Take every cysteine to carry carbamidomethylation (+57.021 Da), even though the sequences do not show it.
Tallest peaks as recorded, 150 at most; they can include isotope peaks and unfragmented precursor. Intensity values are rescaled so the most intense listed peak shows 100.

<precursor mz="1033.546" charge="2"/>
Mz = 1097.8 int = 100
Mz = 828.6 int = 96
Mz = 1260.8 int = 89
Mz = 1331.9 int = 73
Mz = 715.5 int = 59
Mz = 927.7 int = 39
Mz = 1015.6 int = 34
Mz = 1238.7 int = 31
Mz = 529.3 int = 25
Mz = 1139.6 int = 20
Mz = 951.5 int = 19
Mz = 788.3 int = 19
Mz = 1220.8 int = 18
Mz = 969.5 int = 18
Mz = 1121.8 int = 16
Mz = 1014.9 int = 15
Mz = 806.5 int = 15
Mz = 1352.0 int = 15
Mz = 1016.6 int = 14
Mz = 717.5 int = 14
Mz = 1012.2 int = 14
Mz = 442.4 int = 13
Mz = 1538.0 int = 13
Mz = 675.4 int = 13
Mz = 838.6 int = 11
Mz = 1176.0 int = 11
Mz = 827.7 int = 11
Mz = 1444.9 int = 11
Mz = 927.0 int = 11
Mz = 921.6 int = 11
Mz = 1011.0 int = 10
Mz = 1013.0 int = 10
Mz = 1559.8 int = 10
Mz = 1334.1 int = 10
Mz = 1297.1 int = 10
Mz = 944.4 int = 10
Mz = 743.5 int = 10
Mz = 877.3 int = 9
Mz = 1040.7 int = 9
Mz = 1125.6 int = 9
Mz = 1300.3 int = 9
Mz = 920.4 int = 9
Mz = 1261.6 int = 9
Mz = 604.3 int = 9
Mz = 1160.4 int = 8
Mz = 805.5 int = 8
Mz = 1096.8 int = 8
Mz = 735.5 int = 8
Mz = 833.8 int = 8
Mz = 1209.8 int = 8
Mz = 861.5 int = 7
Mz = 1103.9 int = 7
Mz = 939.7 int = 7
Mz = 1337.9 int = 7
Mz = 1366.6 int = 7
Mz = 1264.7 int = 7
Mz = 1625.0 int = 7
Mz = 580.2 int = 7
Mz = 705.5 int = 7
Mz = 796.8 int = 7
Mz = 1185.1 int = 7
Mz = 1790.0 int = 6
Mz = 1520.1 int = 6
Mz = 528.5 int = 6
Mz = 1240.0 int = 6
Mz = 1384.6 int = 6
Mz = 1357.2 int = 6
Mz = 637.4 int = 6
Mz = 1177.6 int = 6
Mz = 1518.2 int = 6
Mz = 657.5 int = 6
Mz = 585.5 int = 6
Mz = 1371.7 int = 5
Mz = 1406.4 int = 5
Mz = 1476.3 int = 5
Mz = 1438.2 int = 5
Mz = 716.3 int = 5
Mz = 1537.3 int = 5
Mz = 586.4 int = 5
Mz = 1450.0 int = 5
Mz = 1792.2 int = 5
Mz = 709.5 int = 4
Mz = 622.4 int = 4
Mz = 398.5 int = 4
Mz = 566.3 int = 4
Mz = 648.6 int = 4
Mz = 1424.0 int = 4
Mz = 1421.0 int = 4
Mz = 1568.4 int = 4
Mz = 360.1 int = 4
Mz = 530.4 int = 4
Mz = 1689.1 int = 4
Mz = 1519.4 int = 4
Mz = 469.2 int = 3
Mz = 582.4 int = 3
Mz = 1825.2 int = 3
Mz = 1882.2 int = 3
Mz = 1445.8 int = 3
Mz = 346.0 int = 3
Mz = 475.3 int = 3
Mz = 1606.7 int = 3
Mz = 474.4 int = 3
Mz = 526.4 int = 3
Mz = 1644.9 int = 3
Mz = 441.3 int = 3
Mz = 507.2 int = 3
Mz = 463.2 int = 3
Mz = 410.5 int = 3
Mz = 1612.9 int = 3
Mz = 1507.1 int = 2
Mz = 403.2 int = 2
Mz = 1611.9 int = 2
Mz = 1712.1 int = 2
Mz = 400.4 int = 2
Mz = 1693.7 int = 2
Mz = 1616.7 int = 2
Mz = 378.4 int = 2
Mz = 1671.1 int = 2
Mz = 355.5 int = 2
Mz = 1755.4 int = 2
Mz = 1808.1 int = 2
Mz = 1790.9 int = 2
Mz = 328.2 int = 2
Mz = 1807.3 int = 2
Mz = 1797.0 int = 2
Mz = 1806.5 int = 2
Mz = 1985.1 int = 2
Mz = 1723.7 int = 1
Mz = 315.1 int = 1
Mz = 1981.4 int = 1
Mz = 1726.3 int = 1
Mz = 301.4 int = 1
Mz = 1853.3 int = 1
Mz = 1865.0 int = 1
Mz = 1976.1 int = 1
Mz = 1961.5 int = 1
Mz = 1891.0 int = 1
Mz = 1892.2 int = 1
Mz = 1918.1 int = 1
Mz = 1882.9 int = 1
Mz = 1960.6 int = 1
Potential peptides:
1. YLTEDIAYGLVLWSSLGR[+10.0083] | 0.99
Chemical formula: C90[13C]6H146N18[15N]4O28 | Calculated mass: 2065.0760 Da | Matched intensity: 58% | Bond coverage: 16 of 17 | From protein: 6-phosphogluconate dehydrogenase, decarboxylating (NWMN_2201, A0A0H3KID5) | Residues: 297-314 | Taxon: Staphylococcus aureus | Observed mass: 2065.077 Da | Order not shown by the fragments: Y1-L2
Explained peaks: 355.5 y_3; 442.4 y_4; 529.3 y_5; 715.5 y_6; 828.6 y_7; 927.7 y_8; 1040.7 y_9; 1097.8 y_10; 1260.8 y_11; 1331.9 y_12; 1444.9 y_13; 1559.8 y_14; 1689.1 y_15; 1790.0 y_16; 378.4 b_3; 507.2 b_4; 622.4 b_5; 735.5 b_6; 806.5 b_7; 969.5 b_8; 1139.6 b_10; 1238.7 b_11; 1352.0 b_12; 1538.0 b_13; 1625.0 b_14; 1712.1 b_15; 1825.2 b_16; 1882.2 b_17; 1671.1 y_15-H2O; 604.3 b_5-H2O; 717.5 b_6-H2O; 788.3 b_7-H2O; 951.5 b_8-H2O; 1121.8 b_10-H2O; 1220.8 b_11-H2O; 530.4 y_5 13C; 716.3 y_6 13C; 1445.8 y_13 13C; 1790.9 y_16 13C

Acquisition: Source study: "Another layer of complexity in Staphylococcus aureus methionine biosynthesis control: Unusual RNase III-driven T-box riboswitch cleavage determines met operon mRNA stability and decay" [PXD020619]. Organism(s): Staphylococcus aureus subsp. aureus str. Newman. Sample conditions: strain: Newman; material: cells; medium: chemically defined medium without methionine; treatment: methionine addition after methionine deprivation; dose: 10 mM methionine. Proteins were subjected to digestion with trypsin. Expect fragment mass errors of up to 0.5 m/z.